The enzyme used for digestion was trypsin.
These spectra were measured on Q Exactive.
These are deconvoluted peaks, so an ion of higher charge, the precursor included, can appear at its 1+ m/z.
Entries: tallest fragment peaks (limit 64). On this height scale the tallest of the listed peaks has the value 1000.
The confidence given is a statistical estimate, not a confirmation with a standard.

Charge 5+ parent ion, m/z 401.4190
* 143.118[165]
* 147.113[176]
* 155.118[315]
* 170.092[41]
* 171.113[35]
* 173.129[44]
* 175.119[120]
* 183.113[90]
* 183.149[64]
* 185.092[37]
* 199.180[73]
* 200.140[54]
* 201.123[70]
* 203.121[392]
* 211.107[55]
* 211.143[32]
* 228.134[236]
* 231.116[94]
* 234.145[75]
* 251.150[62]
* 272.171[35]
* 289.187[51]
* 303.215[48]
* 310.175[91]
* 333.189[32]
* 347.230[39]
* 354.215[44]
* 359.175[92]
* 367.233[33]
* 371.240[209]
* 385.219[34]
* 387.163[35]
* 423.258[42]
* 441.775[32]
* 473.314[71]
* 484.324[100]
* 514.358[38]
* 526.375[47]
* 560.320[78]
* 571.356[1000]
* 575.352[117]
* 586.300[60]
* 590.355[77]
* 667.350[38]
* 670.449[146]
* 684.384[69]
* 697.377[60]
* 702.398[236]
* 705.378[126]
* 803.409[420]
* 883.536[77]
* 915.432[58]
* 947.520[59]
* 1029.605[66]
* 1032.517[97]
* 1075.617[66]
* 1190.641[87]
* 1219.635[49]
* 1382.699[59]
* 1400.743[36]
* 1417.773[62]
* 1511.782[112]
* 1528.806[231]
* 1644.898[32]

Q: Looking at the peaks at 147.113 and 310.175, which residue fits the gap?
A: The separation is 163.062, consistent with tyrosine (Y) at residue mass 163.063.

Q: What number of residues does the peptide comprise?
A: Residue count: 16.

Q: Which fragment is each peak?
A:
147.113 → y1
310.175 → y2
423.258 → y3
560.320 → y4
697.377 → y5
947.520 → y7
1075.617 → y8
1190.641 → y9
1417.773 → y11
1644.898 → y13
228.134 → b2
359.175 → b3
586.300 → b5
1400.743 → y11-NH3
1528.806 → y12-NH3
211.107 → b2-NH3
200.140 → a2

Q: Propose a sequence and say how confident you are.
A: LNMVQNLDKHLHHLYK [0.99]

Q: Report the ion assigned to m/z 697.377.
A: m/z 697.377: y5, the last 5 residues (HHLYK), charge 1+.